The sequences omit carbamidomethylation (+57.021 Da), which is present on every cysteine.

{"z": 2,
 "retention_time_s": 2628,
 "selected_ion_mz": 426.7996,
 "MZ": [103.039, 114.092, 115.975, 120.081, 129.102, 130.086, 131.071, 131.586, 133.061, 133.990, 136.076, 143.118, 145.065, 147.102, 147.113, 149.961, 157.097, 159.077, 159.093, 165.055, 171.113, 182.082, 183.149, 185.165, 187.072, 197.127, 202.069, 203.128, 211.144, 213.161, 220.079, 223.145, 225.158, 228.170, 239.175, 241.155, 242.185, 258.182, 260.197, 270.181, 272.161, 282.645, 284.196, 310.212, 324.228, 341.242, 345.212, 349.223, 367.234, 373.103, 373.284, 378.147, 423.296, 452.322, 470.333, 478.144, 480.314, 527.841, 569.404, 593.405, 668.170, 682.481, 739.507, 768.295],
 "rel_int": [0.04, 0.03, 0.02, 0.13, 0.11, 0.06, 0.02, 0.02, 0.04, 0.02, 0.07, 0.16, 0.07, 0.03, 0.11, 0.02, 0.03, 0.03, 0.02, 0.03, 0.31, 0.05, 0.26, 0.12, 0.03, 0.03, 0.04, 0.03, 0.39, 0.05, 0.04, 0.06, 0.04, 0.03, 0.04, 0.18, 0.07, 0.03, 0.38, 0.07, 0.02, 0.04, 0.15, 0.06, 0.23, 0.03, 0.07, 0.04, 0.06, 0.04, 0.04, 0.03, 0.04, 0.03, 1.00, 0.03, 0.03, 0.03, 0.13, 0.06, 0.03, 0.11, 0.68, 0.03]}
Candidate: IGLVPILK, firm
Modifications: none | Elemental formula: C42H77N9O9 | Error: +0.3 ppm | Intensity explained: 75% | Bonds covered: 7 of 7 | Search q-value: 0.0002 | Source protein: Small ribosomal subunit protein uS7m (MRPS7, Q9Y2R9) | Position in protein: 156-163 | Observed mass: 851.585 Da | Termini: one end was not made by the enzyme | Order taken from the database: none
Fragment ions:
147.113 → y1 +K
260.197 → y2 +L
373.284 → y3 +I
470.333 → y4 +P
569.404 → y5 +V
682.481 → y6 +L
739.507 → y7 +G
171.113 → b2 +IG
284.196 → b3 +L
480.314 → b5 +VP
593.405 → b6 +I
129.102 → y1-18
130.086 → y1-17
242.185 → y2-18
452.322 → y4-18
143.118 → a2
183.149 → internal PI-28
185.165 → internal LV-28
197.127 → internal VP
211.144 → internal PI
213.161 → internal LV
270.181 → internal GLV
310.212 → internal LVP
324.228 → internal PIL
367.234 → internal GLVP
423.296 → internal LVPI

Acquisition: The sample was prepared from Homo sapiens. Sample conditions: strain: HCT116 (prey membrane proteins); material: streptavidin pull-down eluate; genotype: wild type F. nucleatum bait; treatment: bait: biotinylated F. nucleatum membrane proteins. For digestion, trypsin was used. MS2 spectra: HCD, acquired on Q Exactive HF.